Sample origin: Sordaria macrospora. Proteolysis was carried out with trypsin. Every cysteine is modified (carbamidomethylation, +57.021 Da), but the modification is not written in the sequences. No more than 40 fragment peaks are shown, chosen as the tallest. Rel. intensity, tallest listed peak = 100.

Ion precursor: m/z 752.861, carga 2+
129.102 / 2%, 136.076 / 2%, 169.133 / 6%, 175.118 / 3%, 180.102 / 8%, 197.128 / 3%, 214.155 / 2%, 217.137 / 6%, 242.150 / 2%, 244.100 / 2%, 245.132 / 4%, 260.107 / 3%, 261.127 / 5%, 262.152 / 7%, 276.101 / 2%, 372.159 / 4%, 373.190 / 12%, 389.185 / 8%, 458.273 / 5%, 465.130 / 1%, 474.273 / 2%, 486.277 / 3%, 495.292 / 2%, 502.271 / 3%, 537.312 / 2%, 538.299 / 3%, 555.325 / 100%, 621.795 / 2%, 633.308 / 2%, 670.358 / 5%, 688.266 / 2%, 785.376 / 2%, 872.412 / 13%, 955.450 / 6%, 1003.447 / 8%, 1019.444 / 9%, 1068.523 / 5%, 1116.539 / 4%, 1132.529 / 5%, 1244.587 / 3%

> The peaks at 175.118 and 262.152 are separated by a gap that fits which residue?
Difference 87.034, in line with serine (S) (residue mass 87.032).

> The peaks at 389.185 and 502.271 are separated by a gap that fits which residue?
The spacing comes out at 113.086. That corresponds to leucine or isoleucine (L/I), residue mass 113.084.

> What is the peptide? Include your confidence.
1) LM[Oxidation]QLMSDDPPVSR (confidence 0.98)

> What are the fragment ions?
175.118 = y1, 262.152 = y2, 458.273 = y4, 555.325 = y5, 670.358 = y6, 785.376 = y7, 872.412 = y8, 1003.447 = y9, 1116.539 = y10, 1244.587 = y11, 261.127 = b2, 389.185 = b3, 502.271 = b4, 633.308 = b5, 537.312 = y5-H2O, 538.299 = y5-NH3, 197.128 = b2-CH4SO, 372.159 = b3-NH3, 474.273 = a4, 214.155 = int. QL-CO, 217.137 = int. LM-CO, 242.150 = int. QL, 245.132 = int. LM, 276.101 = int. M[Oxidation]Q, 373.190 = int. QLM